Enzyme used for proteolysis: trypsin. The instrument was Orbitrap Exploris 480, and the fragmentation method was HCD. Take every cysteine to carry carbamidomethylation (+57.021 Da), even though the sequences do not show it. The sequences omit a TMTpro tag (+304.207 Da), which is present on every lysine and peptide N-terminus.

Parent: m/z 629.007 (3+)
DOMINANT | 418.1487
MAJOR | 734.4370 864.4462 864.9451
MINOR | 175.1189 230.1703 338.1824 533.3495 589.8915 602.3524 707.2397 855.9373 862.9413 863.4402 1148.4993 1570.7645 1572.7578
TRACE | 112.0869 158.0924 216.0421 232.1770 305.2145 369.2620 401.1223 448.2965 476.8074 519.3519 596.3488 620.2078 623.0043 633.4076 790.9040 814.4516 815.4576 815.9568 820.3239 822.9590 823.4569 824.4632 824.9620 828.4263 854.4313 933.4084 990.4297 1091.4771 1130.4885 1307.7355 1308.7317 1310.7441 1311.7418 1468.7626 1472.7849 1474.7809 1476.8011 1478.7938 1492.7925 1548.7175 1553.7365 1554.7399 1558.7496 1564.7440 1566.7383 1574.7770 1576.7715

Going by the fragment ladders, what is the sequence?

The precursor sits at m/z 629.007 with charge 3+, so the neutral mass is 1883.999 Da.

y ions in order from the C-terminus, measured from water plus a proton (19.018):
y1 175.1189: +156.1011 = R
y2 418.1487: +243.0298 = Y(+79.97)
y4 620.2078: +202.0591 = perhaps A + M, or D + S (order unknown)
y5 707.2397: +87.0319 = S
y6 820.3239: +113.0842 = L/I
y7 933.4084: +113.0845 = L/I
y8 990.4297: +57.0213 = G
y9 1091.4771: +101.0474 = T
y10 1148.4993: +57.0222 = G
Gap between the last y ion and the whole peptide (MH+): 736.51 = K(+304.21) with the terminal +304.21

Putting the steps together: KGTGLLS(202.0591 Da)Y(+79.97)R. This is not a full sequence. Leu and Ile weigh the same, so both are written L.

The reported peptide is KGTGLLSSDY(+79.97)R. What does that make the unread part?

202.0591: SD, 202.059 by calculation
Its calculated mass is 1884.000 Da, and the precursor gives 1883.999.

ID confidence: 99%
Peak identities: R-NH3 immonium 112.09; y1-NH3 158.09; y1 175.12; Y(ph) immonium 216.04; whole tag 305.21; b1^2+ 369.26; y2-NH3 401.12; y2 418.15; b3^2+ 448.30; b4^2+ 476.81; b5^2+ 533.35; b6^2+ 589.89; precursor-H3PO4^3+ 596.35; y4 620.21; precursor-H2O^3+ 623.00; b7^2+ 633.41; y5 707.24; b9^2+ 734.44; y6 820.32; y7 933.41; y8 990.43; y9 1091.48; y10-H2O 1130.49; y10 1148.50